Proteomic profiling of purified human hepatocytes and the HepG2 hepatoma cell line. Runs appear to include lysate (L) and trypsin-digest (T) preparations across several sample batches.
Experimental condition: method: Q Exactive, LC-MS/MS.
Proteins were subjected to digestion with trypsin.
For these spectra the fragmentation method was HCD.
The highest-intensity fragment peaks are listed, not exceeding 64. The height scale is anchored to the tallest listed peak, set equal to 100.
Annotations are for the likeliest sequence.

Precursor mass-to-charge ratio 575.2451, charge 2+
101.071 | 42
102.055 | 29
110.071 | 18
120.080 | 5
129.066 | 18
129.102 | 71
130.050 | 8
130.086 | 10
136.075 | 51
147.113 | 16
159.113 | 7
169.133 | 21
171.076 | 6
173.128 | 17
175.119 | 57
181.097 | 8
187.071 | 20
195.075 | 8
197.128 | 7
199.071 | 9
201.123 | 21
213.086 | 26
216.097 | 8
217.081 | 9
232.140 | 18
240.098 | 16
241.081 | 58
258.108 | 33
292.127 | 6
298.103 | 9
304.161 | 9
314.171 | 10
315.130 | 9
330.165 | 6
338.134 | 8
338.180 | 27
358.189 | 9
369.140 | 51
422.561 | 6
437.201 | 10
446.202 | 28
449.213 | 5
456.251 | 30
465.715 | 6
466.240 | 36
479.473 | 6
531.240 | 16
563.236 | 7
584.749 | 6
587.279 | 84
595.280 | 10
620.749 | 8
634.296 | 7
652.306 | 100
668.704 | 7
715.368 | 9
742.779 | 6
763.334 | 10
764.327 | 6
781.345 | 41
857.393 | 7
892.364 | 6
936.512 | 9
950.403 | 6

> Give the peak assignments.
175.12 y1, 338.18 y2, 466.24 y3, 595.28 y4, 652.31 y5, 781.35 y6, 241.08 b2, 369.14 b3, 449.21 y3-NH3, 634.30 y5-H2O, 763.33 y6-H2O, 764.33 y6-NH3, 446.20 y7-H2O++, 213.09 a2, 187.07 int. EG, 240.10 int. EQ-H2O, 258.11 int. EQ, 292.13 int. QY, 315.13 int. QEG, 101.07 immonium Q, 102.06 immonium E, 136.08 immonium Y

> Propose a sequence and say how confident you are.
[-17.0265]-QEQEGEQYR
Conf.: 0.99
Runners-up: none close

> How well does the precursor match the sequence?
Taking 575.2440 as the calculated m/z, the error equals +1.9 ppm.

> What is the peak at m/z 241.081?
You are looking at b2 at m/z 241.081, which corresponds to the first 2 residues (QE), charge 1+.